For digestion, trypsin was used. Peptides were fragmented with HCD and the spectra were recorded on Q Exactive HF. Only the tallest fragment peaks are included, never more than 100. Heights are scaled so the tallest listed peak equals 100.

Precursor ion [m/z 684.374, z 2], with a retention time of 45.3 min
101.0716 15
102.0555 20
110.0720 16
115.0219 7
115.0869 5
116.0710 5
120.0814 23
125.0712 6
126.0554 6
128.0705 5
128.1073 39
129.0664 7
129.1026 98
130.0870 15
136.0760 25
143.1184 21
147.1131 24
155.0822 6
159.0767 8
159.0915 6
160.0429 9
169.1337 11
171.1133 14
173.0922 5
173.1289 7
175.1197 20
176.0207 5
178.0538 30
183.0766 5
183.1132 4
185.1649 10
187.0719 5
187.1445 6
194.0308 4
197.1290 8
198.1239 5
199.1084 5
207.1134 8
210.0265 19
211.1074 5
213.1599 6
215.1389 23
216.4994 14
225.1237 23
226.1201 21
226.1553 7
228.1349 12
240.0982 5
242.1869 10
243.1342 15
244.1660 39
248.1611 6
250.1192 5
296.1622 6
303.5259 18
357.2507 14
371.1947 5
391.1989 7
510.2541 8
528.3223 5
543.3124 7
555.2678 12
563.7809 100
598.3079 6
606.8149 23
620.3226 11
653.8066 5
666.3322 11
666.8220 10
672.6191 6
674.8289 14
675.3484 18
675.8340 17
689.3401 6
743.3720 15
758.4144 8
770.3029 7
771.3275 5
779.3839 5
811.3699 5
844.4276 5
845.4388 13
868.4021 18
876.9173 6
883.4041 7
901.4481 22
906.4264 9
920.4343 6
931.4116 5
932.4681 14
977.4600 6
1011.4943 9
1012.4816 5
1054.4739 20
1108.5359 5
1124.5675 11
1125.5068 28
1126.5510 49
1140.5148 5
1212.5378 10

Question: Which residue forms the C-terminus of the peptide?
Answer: It is lysine (K).

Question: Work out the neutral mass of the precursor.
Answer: Evaluating 2 × (m/z − 1.00728) gives 1366.733 Da.

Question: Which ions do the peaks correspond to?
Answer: 101.0716 (immonium Q); 129.1026 (y1-18); 130.0870 (y1-17); 147.1131 (y1); 159.0915 (immonium W); 226.1553 (y2-18); 242.1869 (b2); 244.1660 (y2); 357.2507 (y3); 543.3124 (y5); 555.2678 (y10-17^2+); 563.7809 (y10^2+); 620.3226 (y11^2+); 844.4276 (y7); 901.4481 (y8); 1011.4943 (b9); 1012.4816 (y9-17); 1108.5359 (y10-18); 1124.5675 (b10); 1126.5510 (y10)

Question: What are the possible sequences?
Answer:
1. KLPQGWDADLPK, firm

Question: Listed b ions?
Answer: b2, b9 and b10.

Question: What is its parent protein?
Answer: Transketolase (tkt, A0ABT6TK61, Cohnella hashimotonis), residues 341 to 352.